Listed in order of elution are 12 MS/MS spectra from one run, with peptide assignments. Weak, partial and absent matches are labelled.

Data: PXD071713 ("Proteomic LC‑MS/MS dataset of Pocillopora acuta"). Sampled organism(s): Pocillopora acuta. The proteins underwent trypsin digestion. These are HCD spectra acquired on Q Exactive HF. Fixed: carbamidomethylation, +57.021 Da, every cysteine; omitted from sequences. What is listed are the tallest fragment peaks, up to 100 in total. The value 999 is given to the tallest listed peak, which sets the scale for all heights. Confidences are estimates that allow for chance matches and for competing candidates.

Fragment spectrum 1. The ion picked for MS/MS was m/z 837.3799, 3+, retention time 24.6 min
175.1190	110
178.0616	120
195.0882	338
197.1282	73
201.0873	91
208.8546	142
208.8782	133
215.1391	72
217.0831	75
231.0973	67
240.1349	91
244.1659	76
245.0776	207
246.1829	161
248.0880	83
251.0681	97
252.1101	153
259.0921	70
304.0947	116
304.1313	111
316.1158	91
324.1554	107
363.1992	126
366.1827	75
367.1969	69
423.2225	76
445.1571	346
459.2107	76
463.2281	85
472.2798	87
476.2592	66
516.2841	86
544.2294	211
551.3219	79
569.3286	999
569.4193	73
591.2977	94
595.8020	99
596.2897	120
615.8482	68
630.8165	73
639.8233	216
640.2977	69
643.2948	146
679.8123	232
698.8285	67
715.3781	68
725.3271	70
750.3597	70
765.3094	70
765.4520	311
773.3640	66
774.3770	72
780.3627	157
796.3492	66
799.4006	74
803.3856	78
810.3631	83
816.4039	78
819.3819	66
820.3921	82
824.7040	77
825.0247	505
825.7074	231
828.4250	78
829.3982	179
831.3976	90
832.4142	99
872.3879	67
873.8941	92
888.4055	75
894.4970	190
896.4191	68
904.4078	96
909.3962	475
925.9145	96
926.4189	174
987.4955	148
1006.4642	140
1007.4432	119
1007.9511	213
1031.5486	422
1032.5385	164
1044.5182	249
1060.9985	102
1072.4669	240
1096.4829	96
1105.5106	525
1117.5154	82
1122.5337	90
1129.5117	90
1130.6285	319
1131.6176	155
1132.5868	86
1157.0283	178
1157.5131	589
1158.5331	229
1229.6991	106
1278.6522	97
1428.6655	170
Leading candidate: GHGLEYTYLDVHDEERDDSTR at M+3, strong
Calculated mass: 2506.0997 Da | Bonds covered: 6 of 20 | Observed mass: 2509.118 Da (M+3 peak)
Peak annotations:
175.12,y1
195.09,b2
252.11,b3
363.20,y3
925.91,y15++
926.42,y15++ isotope
1007.44,y8
1157.03,y19++

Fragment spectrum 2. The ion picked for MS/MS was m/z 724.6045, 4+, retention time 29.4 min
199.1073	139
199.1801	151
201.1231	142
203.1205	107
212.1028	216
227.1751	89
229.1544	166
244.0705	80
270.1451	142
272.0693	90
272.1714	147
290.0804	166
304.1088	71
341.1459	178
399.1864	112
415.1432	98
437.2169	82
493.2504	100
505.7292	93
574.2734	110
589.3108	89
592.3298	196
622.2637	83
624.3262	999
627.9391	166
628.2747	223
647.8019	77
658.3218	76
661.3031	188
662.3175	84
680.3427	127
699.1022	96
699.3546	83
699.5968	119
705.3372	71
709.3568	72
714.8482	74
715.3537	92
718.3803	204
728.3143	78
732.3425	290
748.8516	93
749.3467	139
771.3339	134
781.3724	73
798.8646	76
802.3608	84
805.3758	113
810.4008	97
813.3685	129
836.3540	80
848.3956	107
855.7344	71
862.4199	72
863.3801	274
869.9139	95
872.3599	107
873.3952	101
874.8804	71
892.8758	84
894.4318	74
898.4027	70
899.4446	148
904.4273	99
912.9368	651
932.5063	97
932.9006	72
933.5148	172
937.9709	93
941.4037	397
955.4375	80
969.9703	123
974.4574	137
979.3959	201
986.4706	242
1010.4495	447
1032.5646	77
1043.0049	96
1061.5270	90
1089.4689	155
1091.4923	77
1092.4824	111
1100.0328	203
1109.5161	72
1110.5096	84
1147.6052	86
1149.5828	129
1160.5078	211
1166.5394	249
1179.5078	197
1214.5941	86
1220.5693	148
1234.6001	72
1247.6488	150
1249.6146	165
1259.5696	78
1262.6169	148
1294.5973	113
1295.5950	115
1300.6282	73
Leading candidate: TPPTAEVNLFPGEEECRRPENNKPL at M+1, strong
Calculated mass: 2893.4029 Da | Bonds covered: 8 of 24 | Protein: DNA/RNA non-specific endonuclease/pyrophosphatase/phosphodiesterase domain-containing protein (pdam_00023295, A0A3M6UXW6) | Location: 301-325 | Observed mass: 2894.389 Da (M+1 peak)
Peak annotations:
199.11,b2
229.15,y2
810.40,b8
899.44,y23+++
904.43,y15-NH3++
912.94,y15++
955.44,b17-H2O++
986.47,y16++
1043.00,y17++
1100.03,y18++
1149.58,y19++
1249.61,y21++

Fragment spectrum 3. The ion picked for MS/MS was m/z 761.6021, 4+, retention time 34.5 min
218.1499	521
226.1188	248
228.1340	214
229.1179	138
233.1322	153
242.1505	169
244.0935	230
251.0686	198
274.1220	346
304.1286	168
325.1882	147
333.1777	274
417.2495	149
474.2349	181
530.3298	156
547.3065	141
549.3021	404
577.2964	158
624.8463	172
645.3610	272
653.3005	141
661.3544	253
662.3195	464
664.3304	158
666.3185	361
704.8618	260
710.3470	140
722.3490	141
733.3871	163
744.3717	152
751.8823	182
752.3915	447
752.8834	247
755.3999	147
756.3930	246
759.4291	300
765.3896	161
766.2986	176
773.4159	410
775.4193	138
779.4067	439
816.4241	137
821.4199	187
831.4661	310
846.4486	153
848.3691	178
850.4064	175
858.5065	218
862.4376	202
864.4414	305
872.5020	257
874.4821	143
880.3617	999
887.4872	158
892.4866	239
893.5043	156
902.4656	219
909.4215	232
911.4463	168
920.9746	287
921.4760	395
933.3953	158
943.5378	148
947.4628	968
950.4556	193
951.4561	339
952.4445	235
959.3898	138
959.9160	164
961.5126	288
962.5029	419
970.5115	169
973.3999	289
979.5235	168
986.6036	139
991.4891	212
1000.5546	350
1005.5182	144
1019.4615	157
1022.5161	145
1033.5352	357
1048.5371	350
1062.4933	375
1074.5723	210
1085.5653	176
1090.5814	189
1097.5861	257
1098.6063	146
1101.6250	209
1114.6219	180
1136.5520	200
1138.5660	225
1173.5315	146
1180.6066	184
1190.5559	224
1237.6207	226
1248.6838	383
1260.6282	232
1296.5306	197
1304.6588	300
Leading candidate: VATDHETAGHYM(ox)SDLDWPGAVQDIAGAAK at M+1, strong
Calculated mass: 3041.3825 Da | Bonds covered: 12 of 28 | Observed mass: 3042.379 Da (M+1 peak)
Peak annotations:
218.15,y2
417.25,y5
530.33,y6
549.30,y12++
645.36,y7
653.30,b6
755.40,y8-H2O
756.39,y15++
766.30,b14++
773.42,y8
880.36,b16++
943.54,y10
973.40,b17++
1000.55,y11
1019.46,b10
1097.59,y12

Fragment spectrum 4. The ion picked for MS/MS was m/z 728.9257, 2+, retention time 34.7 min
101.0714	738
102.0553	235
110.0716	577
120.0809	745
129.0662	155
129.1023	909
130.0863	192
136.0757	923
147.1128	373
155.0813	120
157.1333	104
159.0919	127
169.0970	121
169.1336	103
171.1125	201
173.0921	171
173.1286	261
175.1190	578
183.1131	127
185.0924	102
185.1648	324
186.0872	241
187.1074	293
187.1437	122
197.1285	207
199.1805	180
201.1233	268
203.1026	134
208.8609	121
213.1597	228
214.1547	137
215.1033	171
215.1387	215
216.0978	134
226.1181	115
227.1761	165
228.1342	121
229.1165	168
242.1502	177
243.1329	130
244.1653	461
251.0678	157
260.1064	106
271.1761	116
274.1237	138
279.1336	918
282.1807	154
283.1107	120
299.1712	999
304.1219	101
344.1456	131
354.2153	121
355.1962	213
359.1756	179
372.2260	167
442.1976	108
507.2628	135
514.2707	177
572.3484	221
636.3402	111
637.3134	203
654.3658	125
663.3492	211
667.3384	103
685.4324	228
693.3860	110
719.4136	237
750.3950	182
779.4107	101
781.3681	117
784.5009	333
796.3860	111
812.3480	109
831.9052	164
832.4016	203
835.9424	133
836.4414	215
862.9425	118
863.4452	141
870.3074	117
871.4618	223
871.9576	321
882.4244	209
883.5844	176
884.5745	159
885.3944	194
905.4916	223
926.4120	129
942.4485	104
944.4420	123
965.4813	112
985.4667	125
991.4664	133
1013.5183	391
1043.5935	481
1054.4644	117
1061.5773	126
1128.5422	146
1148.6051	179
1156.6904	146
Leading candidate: LGQICVVITVQPK at M+2, very strong
Calculated mass: 1453.8327 Da | Bonds covered: 9 of 12 | Observed mass: 1455.837 Da (M+2 peak)
Peak annotations:
101.07,immonium Q
129.10,y1-H2O
130.09,y1-NH3
147.11,y1
171.11,b2
244.17,y2
271.18,a3
299.17,b3
354.22,y3-H2O
355.20,y3-NH3
372.23,y3
572.35,y5
685.43,y6
719.41,prec-NH3++
784.50,y7
1043.59,y9
1156.69,y10

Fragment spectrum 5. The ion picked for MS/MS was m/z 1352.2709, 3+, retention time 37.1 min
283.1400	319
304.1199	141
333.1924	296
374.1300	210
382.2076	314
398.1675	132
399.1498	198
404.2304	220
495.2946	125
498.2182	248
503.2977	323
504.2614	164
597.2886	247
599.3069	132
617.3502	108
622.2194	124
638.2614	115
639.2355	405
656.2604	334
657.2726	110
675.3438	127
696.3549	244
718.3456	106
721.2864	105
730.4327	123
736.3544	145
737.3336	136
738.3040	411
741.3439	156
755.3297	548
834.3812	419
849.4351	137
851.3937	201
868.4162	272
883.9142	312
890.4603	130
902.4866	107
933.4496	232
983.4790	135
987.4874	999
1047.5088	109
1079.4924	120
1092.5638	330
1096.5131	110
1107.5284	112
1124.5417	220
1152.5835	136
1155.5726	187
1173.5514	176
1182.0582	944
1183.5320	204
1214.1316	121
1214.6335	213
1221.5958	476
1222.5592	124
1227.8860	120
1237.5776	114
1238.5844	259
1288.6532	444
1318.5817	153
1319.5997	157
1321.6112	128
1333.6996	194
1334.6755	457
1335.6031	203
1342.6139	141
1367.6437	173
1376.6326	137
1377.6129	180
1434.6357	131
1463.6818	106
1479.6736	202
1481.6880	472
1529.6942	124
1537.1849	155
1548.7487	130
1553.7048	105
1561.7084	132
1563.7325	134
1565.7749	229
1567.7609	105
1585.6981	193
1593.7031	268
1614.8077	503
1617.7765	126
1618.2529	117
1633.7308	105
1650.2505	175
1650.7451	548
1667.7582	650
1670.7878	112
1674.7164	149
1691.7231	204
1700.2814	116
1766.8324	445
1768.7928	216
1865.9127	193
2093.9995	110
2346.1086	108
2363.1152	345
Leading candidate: NGSDPNAVINNGM(ox)DFEPGDEVVVWNENHPTNGDVAWK at M+1, strong or NGSDPNAVINN(deam)GM(ox)DFEPGDEVVVWNENHPTNGDVAWK, very weak
Calculated mass: 4052.7871 Da | Bonds covered: 20 of 36 | Protein: Aminotransferase class V domain-containing protein (PMEA_00034524, A0AAU9Y284) | Location: 137-173 | Observed mass: 4053.791 Da (M+1 peak)
Peak annotations, taking the likeliest candidate:
283.14,internal-PNA
333.19,y2
374.13,b4
382.21,internal-PNAV
398.17,internal-DPNA
399.15,internal-EPGD
404.23,y3
495.29,internal-PNAVI
498.22,internal-PGDEV
503.30,y4
597.29,internal-PGDEVV
638.26,b7-H2O
639.24,b7-NH3
656.26,b7
675.34,y6
737.33,b8-H2O
738.30,b8-NH3
741.34,y13++
755.33,b8
834.38,y14++
851.39,b9-NH3
868.42,b9
883.91,y15++
933.45,y16++
987.49,y9
1047.51,y18++
1079.49,b11-NH3
1096.51,b11
1107.53,y10-NH3
1124.54,y10
1173.55,y21-NH3++
1182.06,y21++
1237.58,y22-H2O++
1238.58,y11
1367.64,y12
1377.61,y24++
1463.68,y13-H2O
1479.67,y26++
1481.69,y13
1561.71,y28-CH4SO++
1593.70,y28++
1650.25,y29++
1650.75,y14-NH3
1667.76,y14
1691.72,b16
1766.83,y15
1865.91,y16
2094.00,y18
2346.11,y21-NH3
2363.12,y21

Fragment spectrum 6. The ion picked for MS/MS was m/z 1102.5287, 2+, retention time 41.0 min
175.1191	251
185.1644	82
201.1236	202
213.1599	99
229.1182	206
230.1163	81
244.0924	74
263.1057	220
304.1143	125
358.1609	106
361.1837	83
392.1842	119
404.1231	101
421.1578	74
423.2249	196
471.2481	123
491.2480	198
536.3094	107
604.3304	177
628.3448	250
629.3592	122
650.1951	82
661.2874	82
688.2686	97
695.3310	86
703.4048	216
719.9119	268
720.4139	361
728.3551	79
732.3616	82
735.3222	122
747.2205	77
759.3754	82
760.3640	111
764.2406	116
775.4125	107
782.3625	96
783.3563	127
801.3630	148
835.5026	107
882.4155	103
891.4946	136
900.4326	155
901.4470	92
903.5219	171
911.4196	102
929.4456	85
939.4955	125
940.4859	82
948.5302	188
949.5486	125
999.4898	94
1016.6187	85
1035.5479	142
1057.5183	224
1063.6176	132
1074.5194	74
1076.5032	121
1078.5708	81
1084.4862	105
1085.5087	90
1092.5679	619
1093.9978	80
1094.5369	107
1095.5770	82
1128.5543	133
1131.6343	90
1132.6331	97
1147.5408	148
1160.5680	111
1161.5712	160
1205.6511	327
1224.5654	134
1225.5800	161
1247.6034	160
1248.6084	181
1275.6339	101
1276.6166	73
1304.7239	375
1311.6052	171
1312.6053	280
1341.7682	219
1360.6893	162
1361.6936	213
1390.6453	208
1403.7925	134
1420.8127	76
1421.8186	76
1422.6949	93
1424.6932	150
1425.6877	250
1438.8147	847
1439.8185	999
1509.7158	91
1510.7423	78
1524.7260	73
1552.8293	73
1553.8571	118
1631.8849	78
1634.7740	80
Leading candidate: DLLSEHSFFAPLDEDQNVK, strong
Calculated mass: 2203.0433 Da | Error: -0.2 ppm | Bonds covered: 8 of 18 | Observed mass: 2203.043 Da | Peptide ends: one end was not made by the enzyme
Peak annotations:
201.12,a2
229.12,b2
471.25,y4-NH3
695.33,b6
732.36,y6
782.36,b7
801.36,b14++
901.45,a8
911.42,b8-H2O
929.45,b8
1057.52,y9
1076.50,b9
1094.00,prec-NH3++
1128.55,y10
1147.54,b10
1275.63,y11
1422.69,y12
1509.72,y13

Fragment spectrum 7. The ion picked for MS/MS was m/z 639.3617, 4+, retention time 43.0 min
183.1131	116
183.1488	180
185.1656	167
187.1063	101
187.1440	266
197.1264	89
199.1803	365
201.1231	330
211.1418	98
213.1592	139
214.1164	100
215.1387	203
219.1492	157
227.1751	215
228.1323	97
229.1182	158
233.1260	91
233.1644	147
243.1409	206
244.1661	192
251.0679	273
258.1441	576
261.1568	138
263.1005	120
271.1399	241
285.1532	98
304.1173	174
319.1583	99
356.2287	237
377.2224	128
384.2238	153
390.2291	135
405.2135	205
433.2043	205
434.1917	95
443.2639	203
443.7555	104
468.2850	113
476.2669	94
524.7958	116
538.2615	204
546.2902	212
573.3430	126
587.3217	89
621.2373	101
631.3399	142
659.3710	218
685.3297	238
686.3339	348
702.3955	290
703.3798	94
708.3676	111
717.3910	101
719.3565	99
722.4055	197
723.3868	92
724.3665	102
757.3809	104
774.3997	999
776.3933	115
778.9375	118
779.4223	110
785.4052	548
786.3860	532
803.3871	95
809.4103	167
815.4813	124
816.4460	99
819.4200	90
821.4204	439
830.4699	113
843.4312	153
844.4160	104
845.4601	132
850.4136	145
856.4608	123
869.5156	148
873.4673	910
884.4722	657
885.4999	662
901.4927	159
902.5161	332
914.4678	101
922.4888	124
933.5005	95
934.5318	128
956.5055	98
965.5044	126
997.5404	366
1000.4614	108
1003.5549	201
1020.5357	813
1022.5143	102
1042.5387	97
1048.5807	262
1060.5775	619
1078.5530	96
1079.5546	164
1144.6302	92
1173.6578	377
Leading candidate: LKEDAEVVIIGGGVLGTSIAYHLAK at M+1, very strong
Calculated mass: 2552.4214 Da | Bonds covered: 13 of 24 | Observed mass: 2553.418 Da (M+1 peak)
Peak annotations:
201.12,y2-NH3
214.12,internal-GGV
228.13,internal-IGG
271.14,internal-GGGV
285.15,internal-IGGG
468.29,y4
686.33,b6
702.40,y6
722.41,y15++
778.94,y16++
779.42,b23+++
785.41,b7
815.48,y7
884.47,b8
885.50,y8-NH3
902.52,y8
997.54,b9
1003.55,y9
1060.58,y10
1173.66,y11

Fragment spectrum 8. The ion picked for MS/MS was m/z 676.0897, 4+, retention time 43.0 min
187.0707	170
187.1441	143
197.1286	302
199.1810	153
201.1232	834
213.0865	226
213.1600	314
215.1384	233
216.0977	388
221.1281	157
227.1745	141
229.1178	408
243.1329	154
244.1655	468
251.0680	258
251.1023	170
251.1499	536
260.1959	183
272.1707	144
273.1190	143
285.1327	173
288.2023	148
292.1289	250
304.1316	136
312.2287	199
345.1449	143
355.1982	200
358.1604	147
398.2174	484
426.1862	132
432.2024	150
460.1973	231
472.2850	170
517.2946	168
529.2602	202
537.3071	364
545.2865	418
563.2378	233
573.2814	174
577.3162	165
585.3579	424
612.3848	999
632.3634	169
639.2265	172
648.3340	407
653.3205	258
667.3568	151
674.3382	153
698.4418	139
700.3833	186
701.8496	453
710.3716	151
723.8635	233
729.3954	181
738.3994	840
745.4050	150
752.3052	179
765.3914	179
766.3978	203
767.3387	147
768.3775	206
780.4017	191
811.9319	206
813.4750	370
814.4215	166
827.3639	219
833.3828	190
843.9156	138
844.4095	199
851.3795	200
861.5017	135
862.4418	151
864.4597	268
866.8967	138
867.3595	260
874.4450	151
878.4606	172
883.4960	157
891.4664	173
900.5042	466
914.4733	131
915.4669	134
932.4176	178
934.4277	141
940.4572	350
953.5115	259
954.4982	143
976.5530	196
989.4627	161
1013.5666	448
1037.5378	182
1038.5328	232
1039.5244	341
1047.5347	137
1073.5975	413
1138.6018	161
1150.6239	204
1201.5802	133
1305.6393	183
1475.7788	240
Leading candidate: GSQYQIGENTFPDLHSIIDFYKK at M+1, strong
Calculated mass: 2699.3231 Da | Bonds covered: 6 of 22 | Observed mass: 2700.330 Da (M+1 peak)
Peak annotations:
273.12,b3
632.36,y10++
729.40,y12-H2O++
738.40,y12++
811.93,y13++
1013.57,y8
1150.62,y9
1475.78,y12

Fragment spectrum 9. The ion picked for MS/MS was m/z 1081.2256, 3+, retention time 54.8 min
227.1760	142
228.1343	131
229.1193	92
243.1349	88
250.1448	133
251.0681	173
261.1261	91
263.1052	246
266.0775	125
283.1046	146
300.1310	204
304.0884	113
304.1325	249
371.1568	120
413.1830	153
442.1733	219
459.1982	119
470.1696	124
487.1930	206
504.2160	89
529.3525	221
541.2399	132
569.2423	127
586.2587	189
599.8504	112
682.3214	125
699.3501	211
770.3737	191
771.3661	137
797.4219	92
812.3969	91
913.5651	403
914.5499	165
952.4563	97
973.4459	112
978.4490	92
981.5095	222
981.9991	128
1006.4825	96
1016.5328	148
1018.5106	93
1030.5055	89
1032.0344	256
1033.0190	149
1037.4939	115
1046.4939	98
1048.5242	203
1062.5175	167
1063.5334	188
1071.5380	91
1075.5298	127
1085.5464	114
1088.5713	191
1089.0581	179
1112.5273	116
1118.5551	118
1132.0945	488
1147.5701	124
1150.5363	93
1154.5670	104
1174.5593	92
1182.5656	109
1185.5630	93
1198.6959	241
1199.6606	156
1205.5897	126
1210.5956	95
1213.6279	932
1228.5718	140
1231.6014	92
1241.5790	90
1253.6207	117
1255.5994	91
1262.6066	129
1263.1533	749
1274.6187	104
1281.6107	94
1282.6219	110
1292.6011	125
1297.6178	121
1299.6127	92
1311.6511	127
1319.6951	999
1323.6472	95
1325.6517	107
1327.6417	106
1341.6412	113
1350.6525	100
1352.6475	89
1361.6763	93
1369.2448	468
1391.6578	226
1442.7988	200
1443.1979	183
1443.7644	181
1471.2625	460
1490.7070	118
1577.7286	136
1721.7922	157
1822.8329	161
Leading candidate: NGQGFVLVYSITAQSTFNDLGDLRDQILR at M+1, strong
Calculated mass: 3239.6575 Da | Bonds covered: 12 of 28 | Protein: small monomeric GTPase (pdam_00020066, A0A3M6UCR4) | Location: 74-102 | Observed mass: 3240.655 Da (M+1 peak)
Peak annotations:
227.18,internal-IL
229.12,internal-DL
283.10,b3-NH3
300.13,b3
487.19,b5-NH3
504.22,b5
529.35,y4
586.26,b6-NH3
599.85,y10++
699.35,b7-NH3
797.42,b8-H2O
913.57,y7
981.51,y17++
1032.03,y18++
1048.52,b10-NH3
1088.57,y19++
1132.09,y20++
1198.70,y10
1213.63,y21++
1263.15,y22++
1319.70,y23++
1369.24,y24++
1471.26,y26++

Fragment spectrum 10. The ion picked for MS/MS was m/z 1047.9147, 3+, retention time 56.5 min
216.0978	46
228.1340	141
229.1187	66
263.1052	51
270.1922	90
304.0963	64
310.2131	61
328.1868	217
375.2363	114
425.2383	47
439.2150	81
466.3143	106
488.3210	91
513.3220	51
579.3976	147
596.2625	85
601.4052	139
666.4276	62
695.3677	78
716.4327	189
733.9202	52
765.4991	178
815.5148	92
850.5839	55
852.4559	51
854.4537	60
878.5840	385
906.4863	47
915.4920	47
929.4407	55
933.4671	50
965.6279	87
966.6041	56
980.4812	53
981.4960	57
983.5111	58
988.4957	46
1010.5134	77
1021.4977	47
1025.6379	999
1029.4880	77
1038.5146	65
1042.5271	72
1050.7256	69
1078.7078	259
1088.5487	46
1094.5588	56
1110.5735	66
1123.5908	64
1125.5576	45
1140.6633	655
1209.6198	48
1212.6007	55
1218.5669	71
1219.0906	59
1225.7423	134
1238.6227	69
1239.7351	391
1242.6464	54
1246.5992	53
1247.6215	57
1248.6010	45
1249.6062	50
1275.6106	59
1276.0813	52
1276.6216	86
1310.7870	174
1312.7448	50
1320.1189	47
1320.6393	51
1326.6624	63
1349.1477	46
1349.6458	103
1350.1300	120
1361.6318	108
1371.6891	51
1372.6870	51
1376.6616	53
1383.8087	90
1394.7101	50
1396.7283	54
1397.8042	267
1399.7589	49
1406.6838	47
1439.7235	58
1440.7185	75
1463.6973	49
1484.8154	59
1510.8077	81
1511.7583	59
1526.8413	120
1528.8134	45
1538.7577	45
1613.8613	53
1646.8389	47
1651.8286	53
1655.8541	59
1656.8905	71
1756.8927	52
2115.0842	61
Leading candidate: RIPVISVISIM(ox)GTTEESAVDPLVDILSIR at M+2, very strong
Calculated mass: 3138.7210 Da | Bonds covered: 20 of 28 | Protein: Uncharacterized protein (PMEA_00011938, A0AAU9WT10) | Location: 357-385 | Observed mass: 3140.722 Da (M+2 peak)
Peak annotations:
229.12,internal-DI
270.19,b2
310.21,internal-IPV
328.19,internal-LVD
375.24,y3
425.24,internal-VDPL
466.31,b4
488.32,y4
513.32,y9++
579.40,b5
601.41,y5
666.43,b6
716.43,y6
733.92,b14-H2O++
765.50,b7
850.58,a8
878.58,b8
906.49,b17-H2O++
915.49,b17++
965.63,b9
1025.64,y9
1078.71,b10
1140.66,y10
1225.74,b11
1239.74,y11
1310.79,y12
1383.81,b13
1397.80,y13
1526.84,y14
2115.08,b20

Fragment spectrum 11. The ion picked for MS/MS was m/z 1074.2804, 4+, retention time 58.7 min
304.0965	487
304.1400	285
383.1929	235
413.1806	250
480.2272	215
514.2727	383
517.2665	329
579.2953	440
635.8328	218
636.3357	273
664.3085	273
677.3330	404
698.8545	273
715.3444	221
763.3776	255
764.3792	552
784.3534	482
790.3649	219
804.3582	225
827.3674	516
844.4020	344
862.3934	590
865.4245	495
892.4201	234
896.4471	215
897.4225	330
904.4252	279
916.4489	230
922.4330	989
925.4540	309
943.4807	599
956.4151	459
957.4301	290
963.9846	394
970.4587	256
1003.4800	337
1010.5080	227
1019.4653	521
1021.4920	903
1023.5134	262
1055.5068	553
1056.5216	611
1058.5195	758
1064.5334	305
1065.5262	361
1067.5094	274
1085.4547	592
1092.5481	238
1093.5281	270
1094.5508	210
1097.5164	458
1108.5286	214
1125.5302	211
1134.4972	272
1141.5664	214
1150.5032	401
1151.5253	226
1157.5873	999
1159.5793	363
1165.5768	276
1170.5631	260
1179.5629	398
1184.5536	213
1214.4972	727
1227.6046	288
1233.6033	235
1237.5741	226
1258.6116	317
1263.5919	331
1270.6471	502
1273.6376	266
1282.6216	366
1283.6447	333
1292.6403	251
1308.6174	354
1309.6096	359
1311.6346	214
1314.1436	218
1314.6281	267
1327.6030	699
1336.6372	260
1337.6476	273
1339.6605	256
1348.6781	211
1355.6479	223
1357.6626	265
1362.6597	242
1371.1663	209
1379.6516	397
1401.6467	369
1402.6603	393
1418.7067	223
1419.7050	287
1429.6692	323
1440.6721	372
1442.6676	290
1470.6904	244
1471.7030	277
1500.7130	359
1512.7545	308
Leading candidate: FPSLNTSDPVVISGLADNVEEAKDQLLLLEEEYM(ox)QDVR at M+1, moderate or FPSLNTSDPVVISGLADN(deam)VEEAKDQLLLLEEEYM(ox)QDVR, very weak or FPSLNTSDPVVISGLADNVEEAKDQ(deam)LLLLEEEYM(ox)QDVR, very weak
Protein: K Homology domain-containing protein (PMEA_00017153, A0AAU9VSH4) | Location: 1172-1209 | Observed mass: 4293.092 Da (M+1 peak)
Peak annotations, taking the likeliest candidate:
517.27,y4
664.31,y5
763.38,y6-CH4SO
764.38,y6-CH4SO isotope
827.37,y6
862.39,b8
892.42,y7-CH4SO
956.42,y7
1010.51,y16-H2O++
1058.52,b10
1085.45,y8
1150.50,y9-CH4SO
1157.59,b11
1214.50,y9
1233.60,y20++
1263.59,y10-CH4SO
1270.65,b12
1283.64,y34+++
1314.14,b25++
1327.60,y10
1418.71,b27-NH3++
1440.67,y11

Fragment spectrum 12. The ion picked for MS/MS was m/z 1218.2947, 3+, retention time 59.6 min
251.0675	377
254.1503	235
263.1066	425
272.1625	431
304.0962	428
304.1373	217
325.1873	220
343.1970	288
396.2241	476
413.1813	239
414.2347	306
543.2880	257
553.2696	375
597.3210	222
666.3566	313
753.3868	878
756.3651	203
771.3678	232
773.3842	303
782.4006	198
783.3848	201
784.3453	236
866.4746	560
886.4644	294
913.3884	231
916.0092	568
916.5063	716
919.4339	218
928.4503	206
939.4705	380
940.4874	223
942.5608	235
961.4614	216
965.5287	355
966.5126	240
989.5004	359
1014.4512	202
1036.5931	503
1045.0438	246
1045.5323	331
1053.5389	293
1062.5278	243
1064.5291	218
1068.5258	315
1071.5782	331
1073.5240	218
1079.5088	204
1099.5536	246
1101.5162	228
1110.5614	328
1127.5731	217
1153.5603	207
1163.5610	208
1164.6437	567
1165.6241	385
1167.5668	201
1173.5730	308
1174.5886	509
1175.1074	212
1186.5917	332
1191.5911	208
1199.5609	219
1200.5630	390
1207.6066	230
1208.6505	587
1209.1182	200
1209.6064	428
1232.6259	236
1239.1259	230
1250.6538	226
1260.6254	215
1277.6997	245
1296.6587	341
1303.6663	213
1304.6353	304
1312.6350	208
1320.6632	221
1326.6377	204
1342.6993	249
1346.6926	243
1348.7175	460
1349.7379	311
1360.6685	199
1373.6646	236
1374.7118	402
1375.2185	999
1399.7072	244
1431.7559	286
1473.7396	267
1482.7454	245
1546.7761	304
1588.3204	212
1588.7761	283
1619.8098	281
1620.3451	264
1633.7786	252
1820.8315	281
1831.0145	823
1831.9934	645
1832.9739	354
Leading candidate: SLAAAFETIGTLEEIQM(ox)PQN(deam)GILHEGVAALAEALK, weak or SLAAAFETIGTLEEIQ(deam)M(ox)PQNGILHEGVAALAEALK, very weak or SLAAAFETIGTLEEIQM(ox)PQ(deam)NGILHEGVAALAEALK, very weak
Observed mass: 3651.862 Da
Peak annotations, taking the likeliest candidate:
254.15,b3-H2O
272.16,b3
325.19,b4-H2O
343.20,b4
396.22,b5-H2O
414.23,b5
543.29,b6-H2O
773.38,b8-H2O
886.46,b9-H2O
916.51,y18++
942.56,y10
1045.04,y20-H2O++
1045.53,y20-NH3++
1062.53,b11
1175.11,y22++
1208.65,y12
1346.69,y25++
1375.22,y26++
1431.76,y27++
1473.74,y28-NH3++
1546.78,b15
1588.32,b31-H2O++
1588.78,b31-NH3++
1620.35,y30++
1831.99,y18